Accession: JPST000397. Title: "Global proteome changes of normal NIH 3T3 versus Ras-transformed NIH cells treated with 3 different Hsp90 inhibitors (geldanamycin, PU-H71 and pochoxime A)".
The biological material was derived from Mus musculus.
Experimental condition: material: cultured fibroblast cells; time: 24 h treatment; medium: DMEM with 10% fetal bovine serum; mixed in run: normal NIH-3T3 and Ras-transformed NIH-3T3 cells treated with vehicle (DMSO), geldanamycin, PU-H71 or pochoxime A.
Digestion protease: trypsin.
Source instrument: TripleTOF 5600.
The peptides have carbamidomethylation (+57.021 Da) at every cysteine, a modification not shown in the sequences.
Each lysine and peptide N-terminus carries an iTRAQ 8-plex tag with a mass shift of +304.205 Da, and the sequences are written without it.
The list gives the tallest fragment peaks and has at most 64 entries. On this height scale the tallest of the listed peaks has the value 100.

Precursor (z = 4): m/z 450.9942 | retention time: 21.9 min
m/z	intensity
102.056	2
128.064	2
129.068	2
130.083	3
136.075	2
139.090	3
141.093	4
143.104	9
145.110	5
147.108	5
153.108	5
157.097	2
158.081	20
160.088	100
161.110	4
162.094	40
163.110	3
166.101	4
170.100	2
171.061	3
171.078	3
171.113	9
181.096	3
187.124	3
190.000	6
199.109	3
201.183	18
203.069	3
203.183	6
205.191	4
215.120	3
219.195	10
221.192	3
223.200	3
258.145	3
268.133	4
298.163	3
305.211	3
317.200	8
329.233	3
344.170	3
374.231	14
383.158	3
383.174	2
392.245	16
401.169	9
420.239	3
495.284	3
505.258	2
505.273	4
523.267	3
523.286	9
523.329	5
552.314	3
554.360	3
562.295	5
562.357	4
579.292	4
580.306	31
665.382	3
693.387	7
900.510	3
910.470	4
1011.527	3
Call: SMGLPTSDEQK
Match confidence: 0.99
Elemental formula: C62[13C]14H129N19[15N]2O26S
Matched intensity: 20%
Bond coverage: 6 of 10
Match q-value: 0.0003
Organism: Mus musculus
Neutral mass: 1799.948 Da
Order not shown by the fragments: S7-K11
Peak identities:
102.056  imm. E
305.211  cleaved tag
392.245  b1
495.284  a2
505.273  b2-H2O
523.286  b2
552.314  a3
562.295  b3-H2O
562.357  y2-NH3
580.306  b3
693.387  b4
910.470  y5
1011.527  y6